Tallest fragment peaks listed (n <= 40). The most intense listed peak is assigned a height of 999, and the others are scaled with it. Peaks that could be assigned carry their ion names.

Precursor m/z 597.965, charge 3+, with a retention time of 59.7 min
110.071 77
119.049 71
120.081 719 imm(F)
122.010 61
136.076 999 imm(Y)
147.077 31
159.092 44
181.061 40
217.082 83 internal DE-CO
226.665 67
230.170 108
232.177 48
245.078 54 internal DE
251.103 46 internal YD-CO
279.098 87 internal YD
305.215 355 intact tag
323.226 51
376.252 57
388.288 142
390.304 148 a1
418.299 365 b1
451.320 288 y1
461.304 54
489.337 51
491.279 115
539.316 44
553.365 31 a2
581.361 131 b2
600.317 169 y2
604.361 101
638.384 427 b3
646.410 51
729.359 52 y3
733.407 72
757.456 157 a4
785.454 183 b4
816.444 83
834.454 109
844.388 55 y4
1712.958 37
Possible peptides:
1. [+304.2071]-IYGFYDEC[+45.9877]K[+304.2071] (prob. 99%)
Molecular formula: C70[13C]14H124N12[15N]4O22S2; Theoretical neutral mass: 1790.8869 Da; Intensity explained: 74%; Order taken from the database: none

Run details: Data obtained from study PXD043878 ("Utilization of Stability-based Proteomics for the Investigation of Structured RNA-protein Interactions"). Species: Homo sapiens. Experimental condition: strain: LNCaP; material: nuclear lysate. Proteins were digested with trypsin. Spectra were recorded on Orbitrap Exploris 480 using HCD fragmentation.